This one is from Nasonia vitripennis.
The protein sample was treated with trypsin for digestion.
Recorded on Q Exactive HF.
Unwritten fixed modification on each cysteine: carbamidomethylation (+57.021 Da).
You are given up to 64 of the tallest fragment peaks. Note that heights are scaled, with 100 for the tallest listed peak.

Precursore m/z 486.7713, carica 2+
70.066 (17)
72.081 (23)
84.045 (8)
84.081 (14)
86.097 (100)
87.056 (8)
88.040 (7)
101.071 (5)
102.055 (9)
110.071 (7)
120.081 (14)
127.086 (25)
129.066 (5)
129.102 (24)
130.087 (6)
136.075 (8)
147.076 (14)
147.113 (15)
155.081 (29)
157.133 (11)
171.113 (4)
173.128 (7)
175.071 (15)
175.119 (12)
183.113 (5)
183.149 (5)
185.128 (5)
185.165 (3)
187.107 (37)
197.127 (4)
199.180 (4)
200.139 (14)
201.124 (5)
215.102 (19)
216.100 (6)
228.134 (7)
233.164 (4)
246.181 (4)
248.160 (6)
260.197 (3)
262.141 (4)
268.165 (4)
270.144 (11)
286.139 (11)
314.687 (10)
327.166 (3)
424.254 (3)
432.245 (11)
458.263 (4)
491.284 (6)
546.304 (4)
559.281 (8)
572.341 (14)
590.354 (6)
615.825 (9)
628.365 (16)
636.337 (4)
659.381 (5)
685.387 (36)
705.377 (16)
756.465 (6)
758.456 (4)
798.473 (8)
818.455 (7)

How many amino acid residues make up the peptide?
It has 10 residues.

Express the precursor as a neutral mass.
Result 971.528 Da; calc: (m/z − 1.00728) × 2.

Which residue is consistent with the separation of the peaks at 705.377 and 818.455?
Gap 113.078: leucine or isoleucine (L/I), residue mass 113.084.

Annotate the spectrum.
{"y1": 147.113, "y2": 248.160, "y5": 491.284, "y6": 590.354, "y7": 705.377, "y8": 818.455, "y9 2+": 458.263, "b2": 155.081, "b3": 268.165, "y1-H2O": 129.102, "y1-NH3": 130.087, "y6-H2O": 572.341, "a2": 127.086, "imm P": 70.066, "imm V": 72.081, "imm K-NH3": 84.081, "imm L/I": 86.097, "imm D": 88.040}

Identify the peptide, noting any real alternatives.
GPLDVSGVTK
ID confidence: confident, 98%